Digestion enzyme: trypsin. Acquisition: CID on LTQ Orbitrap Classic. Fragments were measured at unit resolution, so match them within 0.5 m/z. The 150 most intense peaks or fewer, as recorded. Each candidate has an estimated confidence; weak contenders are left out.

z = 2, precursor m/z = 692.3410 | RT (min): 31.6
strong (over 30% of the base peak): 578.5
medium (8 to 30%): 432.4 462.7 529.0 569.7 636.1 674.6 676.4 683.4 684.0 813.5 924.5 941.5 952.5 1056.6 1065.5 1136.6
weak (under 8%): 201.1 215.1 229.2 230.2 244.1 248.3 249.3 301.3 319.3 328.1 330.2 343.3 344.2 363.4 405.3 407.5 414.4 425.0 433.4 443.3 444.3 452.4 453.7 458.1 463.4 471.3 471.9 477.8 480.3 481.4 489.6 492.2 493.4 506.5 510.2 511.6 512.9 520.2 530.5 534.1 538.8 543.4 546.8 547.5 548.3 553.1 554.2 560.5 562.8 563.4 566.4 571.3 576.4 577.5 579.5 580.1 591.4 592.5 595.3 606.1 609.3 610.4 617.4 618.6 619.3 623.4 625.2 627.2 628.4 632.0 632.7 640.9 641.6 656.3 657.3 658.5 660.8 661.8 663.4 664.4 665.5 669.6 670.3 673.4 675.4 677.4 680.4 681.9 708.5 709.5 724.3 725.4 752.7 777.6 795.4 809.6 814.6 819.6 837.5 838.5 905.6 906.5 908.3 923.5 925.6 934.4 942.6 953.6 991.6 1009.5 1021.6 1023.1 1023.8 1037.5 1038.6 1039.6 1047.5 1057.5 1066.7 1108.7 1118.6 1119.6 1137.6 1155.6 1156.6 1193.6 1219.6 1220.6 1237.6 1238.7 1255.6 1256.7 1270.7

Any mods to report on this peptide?
No, none to report.

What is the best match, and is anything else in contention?
IDVDQHEDLATK
Posterior probability: 99%

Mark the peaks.
578.5	y10++
683.4	precursor-H2O++
952.5	b8
636.1	y11++
813.5	y7
432.4	y4
1056.6	y9
529.0	y9++
941.5	y8
676.4	y6
1136.6	b10
1065.5	b9
924.5	y8-NH3 or a8
953.6	b8 13C
547.5	y5
837.5	b7
443.3	b4
923.5	y8-H2O
1237.6	b11
1219.6	b11-H2O
708.5	b6
814.6	y7 13C
1057.5	y9 13C
248.3	y2
319.3	y3
471.3	y8++
942.6	y8 13C
1155.6	y10
677.4	y6 13C
1066.7	b9 13C
571.3	b5
433.4	y4 13C
838.5	b7 13C
1238.7	b11 13C
709.5	b6 13C
444.3	b4 13C
548.3	y5 13C
1156.6	y10 13C